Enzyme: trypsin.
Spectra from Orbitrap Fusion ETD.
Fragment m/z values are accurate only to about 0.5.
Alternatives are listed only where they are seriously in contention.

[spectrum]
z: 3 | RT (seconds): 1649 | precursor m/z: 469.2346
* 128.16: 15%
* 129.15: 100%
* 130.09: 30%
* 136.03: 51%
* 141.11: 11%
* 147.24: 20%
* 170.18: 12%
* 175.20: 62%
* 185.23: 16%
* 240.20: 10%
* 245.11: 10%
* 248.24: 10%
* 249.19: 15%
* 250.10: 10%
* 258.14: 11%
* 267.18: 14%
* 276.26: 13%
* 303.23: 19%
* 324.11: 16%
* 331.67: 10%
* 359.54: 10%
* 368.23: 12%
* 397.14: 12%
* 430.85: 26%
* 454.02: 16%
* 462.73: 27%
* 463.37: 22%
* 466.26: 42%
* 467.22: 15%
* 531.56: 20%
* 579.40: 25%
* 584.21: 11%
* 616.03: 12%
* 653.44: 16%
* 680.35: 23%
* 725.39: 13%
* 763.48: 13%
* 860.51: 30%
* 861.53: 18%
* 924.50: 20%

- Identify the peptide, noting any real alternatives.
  {"GGTEHPM(+15.99)TLYKR": "firm"}

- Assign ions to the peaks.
  - 136.03: immonium Y
- 175.20: y1
- 303.23: y2
- 462.73: y7 2+
- 466.26: y3
- 467.22: y3 iso1
- 531.56: y8 2+
- 579.40: y4
- 680.35: y5
- 924.50: y7

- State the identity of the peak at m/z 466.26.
  The ion at m/z 466.26 is y3, corresponding to the last 3 residues (YKR), charge 1+.

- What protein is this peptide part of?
  Peptidyl-dipeptidase Dcp (SAMN02927916_3538, A0ABY0LZG6, Flavobacterium anhuiense), residues 646 to 657; the same sequence is also encoded elsewhere (other genes: 1).

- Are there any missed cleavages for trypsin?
  Cleavage was missed after K11, for a total of 1.

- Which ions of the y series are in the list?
  y1, y2, y3, y4, y5, y7 and y8.